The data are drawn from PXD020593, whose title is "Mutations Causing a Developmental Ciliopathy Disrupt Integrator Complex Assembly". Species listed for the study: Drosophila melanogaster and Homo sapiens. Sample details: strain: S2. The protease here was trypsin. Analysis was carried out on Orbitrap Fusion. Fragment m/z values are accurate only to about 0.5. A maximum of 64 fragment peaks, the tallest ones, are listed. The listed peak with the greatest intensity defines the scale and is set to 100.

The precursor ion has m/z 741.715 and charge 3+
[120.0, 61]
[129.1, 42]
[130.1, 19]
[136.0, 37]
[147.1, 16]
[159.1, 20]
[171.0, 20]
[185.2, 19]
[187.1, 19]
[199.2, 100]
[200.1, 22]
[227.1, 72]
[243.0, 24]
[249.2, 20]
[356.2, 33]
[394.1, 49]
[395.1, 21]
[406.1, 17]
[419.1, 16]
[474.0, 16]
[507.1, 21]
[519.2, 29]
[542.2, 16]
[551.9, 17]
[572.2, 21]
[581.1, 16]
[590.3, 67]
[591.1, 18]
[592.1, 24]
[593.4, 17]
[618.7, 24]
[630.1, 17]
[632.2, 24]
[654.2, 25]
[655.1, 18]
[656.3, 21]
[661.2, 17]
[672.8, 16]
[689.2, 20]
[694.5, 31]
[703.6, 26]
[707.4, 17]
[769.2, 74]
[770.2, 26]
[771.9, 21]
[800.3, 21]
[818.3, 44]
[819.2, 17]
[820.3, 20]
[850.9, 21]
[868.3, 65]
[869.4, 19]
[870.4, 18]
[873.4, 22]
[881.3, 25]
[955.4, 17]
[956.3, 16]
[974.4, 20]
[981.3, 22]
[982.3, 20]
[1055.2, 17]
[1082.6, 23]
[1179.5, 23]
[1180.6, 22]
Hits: {"IIEYIGEPEPTLVDFIC[+57.0215]SK": "99%"}
Modifications: carbamidomethylation on C17
Intensity explained: 53%
Protein: BcDNA.LD23634 (BcDNA.LD23634, Q9V3Y5)
Species: Drosophila melanogaster
Peak labels: 120.0 = immonium F, 136.0 = immonium Y, 147.1 = y1, 199.2 = a2, 227.1 = b2, 356.2 = b3, 394.1 = y3, 507.1 = y4, 519.2 = b4, 542.2 = y9^2, 590.3 = y10^2, 632.2 = b5, 654.2 = y5, 689.2 = b6, 694.5 = y12-H2O^2, 769.2 = y6, 770.2 = y6 13C, 800.3 = b7-H2O, 818.3 = b7, 819.2 = b7 13C, 868.3 = y7, 869.4 = y7 13C, 981.3 = y8, 1179.5 = y10